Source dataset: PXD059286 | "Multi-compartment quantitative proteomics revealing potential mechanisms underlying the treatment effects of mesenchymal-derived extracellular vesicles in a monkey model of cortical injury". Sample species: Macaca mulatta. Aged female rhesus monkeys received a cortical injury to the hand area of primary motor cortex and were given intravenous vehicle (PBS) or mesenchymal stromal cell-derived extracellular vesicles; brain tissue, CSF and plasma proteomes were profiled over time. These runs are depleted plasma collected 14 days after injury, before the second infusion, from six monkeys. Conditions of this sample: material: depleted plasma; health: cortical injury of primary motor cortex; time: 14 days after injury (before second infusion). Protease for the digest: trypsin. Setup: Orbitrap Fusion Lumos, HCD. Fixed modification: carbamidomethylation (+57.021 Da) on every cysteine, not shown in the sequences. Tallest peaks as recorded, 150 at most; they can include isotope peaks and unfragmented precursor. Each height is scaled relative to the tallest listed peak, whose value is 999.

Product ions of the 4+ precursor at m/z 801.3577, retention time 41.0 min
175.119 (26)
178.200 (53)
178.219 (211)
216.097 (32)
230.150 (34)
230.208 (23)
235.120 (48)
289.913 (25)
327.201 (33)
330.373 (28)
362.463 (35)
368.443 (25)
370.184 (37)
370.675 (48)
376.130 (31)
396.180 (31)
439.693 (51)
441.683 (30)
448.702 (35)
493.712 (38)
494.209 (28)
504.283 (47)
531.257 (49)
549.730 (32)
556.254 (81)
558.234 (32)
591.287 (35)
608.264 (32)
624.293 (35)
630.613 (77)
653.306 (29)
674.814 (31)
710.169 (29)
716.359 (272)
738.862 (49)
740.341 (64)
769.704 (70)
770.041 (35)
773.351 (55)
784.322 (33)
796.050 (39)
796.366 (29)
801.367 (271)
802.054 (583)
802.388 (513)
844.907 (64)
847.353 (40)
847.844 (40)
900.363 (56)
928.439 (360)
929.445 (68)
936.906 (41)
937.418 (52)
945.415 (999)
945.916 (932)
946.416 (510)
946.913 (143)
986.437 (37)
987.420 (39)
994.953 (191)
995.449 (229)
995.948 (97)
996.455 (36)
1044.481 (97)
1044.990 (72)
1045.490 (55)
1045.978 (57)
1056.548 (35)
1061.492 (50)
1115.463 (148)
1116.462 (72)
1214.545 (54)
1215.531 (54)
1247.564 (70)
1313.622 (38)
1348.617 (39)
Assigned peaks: y1 +R at 175.119, y14^2 at 847.353, y16^2 +PV at 945.415, y16^3 at 630.613, y17^2 +V at 994.953, y18^2 +V at 1044.481, b2 +HP at 235.120, b5 +YTG at 556.254, b6 +P at 653.306, b7 +S at 740.341, b7^2 at 370.675, b8 +C at 900.363, b9 +S at 987.420, b10 +Q at 1115.463, b10^2 at 558.234, b11 +V at 1214.545, y16-NH3^2 at 936.906, y17-NH3^2 at 986.437, b8-H2O^2 at 441.683, b10-NH3^2 at 549.730, a3 at 370.184, int. SQ at 216.097, int. QVV at 327.201, int. CSQ at 376.130, y16^2 M+1 at 945.916, y16^2 M+2 at 946.416, y16^2 M+3 at 946.913, y17^2 M+1 at 995.449, y17^2 M+2 at 995.948, y17^2 M+3 at 996.455, y18^2 M+1 at 1044.990, y18^2 M+2 at 1045.490, b10 M+1 at 1116.462
Suggested sequence: HPYTGPSCSQVVPVCRPNPCQNSGTCSR, probability 90%
Modifications: only the fixed ones; Formula: C129H204N44O44S4; Calculated monoisotopic mass: 3201.3961 Da; Share of listed intensity explained: 54%; Backbone bonds with an ion: 11 of 27; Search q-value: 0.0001; Neutral mass: 3201.402 Da; Order not fixed by the main ion series: H1-P2, Y3-G5, P13-V14, C15-S27